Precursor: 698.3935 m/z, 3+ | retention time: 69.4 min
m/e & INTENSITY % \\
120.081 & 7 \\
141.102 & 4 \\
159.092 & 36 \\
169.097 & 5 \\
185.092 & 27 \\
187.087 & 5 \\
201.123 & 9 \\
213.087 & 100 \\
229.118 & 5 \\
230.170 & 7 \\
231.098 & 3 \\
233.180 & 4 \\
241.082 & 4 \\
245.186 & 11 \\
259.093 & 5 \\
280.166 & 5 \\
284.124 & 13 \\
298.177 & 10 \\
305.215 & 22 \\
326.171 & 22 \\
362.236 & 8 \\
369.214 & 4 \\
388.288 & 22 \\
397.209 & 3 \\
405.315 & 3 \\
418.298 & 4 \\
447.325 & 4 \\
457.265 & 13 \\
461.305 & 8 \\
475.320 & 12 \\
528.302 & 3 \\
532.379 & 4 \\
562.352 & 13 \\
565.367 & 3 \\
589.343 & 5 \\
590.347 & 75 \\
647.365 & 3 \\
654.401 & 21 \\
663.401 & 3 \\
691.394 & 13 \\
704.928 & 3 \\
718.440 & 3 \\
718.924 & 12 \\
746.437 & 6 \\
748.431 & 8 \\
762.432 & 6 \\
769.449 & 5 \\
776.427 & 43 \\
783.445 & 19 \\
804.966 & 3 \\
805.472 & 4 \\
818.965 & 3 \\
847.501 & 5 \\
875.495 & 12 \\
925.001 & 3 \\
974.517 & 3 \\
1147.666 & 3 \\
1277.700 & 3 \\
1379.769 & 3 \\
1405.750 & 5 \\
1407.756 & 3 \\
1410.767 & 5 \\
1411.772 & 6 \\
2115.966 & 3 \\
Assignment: (tmtpro)-GLDWVK(tmtpro)EEAPDIL 0.99
Chemical formula: C84[13C]14H155N17[15N]4O28
Calculated monoisotopic mass: 2092.1702 Da
Share of listed intensity explained: 79%
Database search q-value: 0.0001
Taxon: Homo sapiens
Order taken from the database: P10-D11
Labelled peaks: 245.186 (y2) | 457.265 (y4) | 528.302 (y5) | 362.236 (b1) | 475.320 (b2) | 590.347 (b3) | 776.427 (b4) | 875.495 (b5) | 654.401 (b6^2) | 718.924 (b7^2) | 783.445 (b8^2) | 818.965 (b9^2) | 925.001 (b11^2) | 447.325 (a2) | 562.352 (a3) | 748.431 (a4) | 847.501 (a5) | 141.102 (AP-CO internal) | 169.097 (AP internal) | 185.092 (PD-CO internal) | 201.123 (LD-CO internal) | 213.087 (PD internal) | 229.118 (LD internal) | 231.098 (EE-CO internal) | 241.082 (EE-H2O internal) | 259.093 (EE internal) | 284.124 (APD internal) | 326.171 (PDI internal) | 397.209 (APDI internal) | 532.379 (VK(tmtpro) internal) | 691.394 (K(tmtpro)EE internal) | 762.432 (K(tmtpro)EEA internal) | 159.092 (imm. W) | 305.215 (tag ion)

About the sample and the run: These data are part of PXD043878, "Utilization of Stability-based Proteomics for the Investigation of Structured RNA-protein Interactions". Sample source (organism): Homo sapiens. The protein sample was treated with trypsin for digestion. The spectra come from Orbitrap Exploris 480, and fragmentation was by HCD.